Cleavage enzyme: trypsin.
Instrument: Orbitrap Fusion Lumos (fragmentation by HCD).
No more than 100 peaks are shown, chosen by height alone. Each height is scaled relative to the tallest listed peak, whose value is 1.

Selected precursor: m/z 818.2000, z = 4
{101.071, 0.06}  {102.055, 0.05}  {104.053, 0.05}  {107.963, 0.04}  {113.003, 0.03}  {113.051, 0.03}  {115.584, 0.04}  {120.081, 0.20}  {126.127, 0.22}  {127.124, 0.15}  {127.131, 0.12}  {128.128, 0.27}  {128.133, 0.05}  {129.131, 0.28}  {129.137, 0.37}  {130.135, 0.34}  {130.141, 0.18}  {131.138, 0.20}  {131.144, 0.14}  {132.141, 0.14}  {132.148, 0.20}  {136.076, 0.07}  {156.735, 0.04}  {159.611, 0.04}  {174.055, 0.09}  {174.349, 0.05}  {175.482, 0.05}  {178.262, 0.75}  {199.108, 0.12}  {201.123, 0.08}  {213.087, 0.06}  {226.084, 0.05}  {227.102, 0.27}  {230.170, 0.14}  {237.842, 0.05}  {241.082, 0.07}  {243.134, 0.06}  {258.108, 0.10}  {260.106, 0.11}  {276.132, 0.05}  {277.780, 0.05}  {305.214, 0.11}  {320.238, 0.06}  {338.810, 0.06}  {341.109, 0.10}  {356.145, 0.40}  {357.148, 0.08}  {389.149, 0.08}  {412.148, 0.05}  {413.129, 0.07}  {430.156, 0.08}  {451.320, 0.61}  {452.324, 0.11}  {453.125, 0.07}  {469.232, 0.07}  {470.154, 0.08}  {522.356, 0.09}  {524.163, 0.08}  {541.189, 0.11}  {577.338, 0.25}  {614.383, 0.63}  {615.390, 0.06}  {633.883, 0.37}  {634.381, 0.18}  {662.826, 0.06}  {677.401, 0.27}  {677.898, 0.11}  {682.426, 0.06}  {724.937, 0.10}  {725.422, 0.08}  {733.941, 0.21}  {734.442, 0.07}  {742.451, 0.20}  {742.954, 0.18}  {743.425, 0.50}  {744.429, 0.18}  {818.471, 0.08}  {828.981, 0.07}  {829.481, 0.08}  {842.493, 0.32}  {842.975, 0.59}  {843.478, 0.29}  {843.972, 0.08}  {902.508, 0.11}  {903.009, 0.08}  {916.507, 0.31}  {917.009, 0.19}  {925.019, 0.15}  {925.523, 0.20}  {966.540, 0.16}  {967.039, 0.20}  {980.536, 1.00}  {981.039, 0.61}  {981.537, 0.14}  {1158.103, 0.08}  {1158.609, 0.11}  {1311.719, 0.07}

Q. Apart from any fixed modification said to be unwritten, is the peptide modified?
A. Yes. Mods: a TMTpro tag on the N-terminus, a TMTpro tag on K4, dioxidation on W9 and a TMTpro tag on K19.

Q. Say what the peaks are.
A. 101.07 Imm-Q; 102.06 Imm-E; 120.08 Imm-F; 126.13 tag reporter; 127.12 tag reporter; 127.13 tag reporter; 128.13 tag reporter; 128.13 tag reporter; 129.13 tag reporter; 129.14 tag reporter; 130.14 tag reporter; 130.14 tag reporter; 131.14 tag reporter; 131.14 tag reporter; 132.14 tag reporter; 132.15 tag reporter; 136.08 Imm-Y; 199.11 int(PE-CO); 201.12 int(IS); 227.10 int(PE); 243.13 int(EI); 276.13 int(FQ); 305.21 intact tag; 356.15 int(PEE); 357.15 int(PEE) M+1; 451.32 y1; 452.32 y1 M+1; 469.23 int(PEEL); 577.34 b5^2; 614.38 y2; 615.39 y2 M+1; 633.88 b6^2; 634.38 b6^2 M+1; 677.40 b7^2; 677.90 b7^2 M+1; 724.94 b8-H2O^2; 725.42 y3-H2O; 733.94 b8^2; 734.44 b8^2 M+1; 743.43 y3; 744.43 y3 M+1; 842.49 y4; 842.98 b9^2; 843.48 b9^2 M+1; 843.97 b9^2 M+2; 916.51 b10^2; 917.01 b10^2 M+1; 980.54 b11^2; 981.04 b11^2 M+1; 981.54 b11^2 M+2; 1158.10 b14^2; 1158.61 b14^2 M+1

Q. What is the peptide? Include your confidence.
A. (tmtpro)-SAEK(tmtpro)EISLW(diox)FQPEELVEYK(tmtpro)
Certainty: 90%